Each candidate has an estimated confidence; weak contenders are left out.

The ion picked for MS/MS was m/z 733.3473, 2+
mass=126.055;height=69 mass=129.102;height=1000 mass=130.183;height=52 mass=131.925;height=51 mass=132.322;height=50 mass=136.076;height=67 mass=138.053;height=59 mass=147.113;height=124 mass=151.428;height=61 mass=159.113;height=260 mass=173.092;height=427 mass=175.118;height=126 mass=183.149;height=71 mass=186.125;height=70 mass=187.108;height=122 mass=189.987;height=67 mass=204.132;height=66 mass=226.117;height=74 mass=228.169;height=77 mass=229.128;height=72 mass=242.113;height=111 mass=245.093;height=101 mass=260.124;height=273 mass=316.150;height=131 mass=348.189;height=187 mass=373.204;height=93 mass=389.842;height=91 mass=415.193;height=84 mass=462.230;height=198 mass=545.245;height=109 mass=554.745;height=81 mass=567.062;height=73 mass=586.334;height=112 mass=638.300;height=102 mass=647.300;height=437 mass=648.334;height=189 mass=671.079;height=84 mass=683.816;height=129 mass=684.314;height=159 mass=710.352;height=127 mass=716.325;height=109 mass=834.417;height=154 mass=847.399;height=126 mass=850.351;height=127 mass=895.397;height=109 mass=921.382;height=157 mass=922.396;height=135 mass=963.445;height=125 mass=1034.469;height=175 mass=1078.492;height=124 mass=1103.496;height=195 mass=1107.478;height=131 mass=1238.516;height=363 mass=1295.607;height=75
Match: VKC(cam)DEWSVNSGGK (90%)
Molecular formula: C61H96N18O22S
Calculated mass: 1464.6667 Da
Mass error: +9.1 ppm
Share of listed intensity explained: 41%
Cleavages seen: 10 of 12
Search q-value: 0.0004
From protein: Serotransferrin (LOC113916747, A0A6J2CBT6)
Residues: 378-390
Order taken from the database: S7-V8, S10-G11
Fragment matches: 129.102 [y_1-H2O]; 147.113 [y_1]; 186.125 [y_2-H2O]; 187.108 [y_2-NH3]; 204.132 [y_2]; 228.169 [b_2]; 316.150 [y_7-NH3++]; 348.189 [y_4]; 462.230 [y_5]; 648.334 [y_7]; 683.816 [y_12++]; 684.314 [y_12++ isotope]; 834.417 [y_8]; 963.445 [y_9]; 1078.492 [y_10]; 1238.516 [y_11]

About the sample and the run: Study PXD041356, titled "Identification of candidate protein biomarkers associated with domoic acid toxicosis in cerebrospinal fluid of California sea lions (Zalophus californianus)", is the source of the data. Organism: Zalophus californianus. The protein sample was treated with trypsin for digestion. The data come from Orbitrap Fusion Lumos.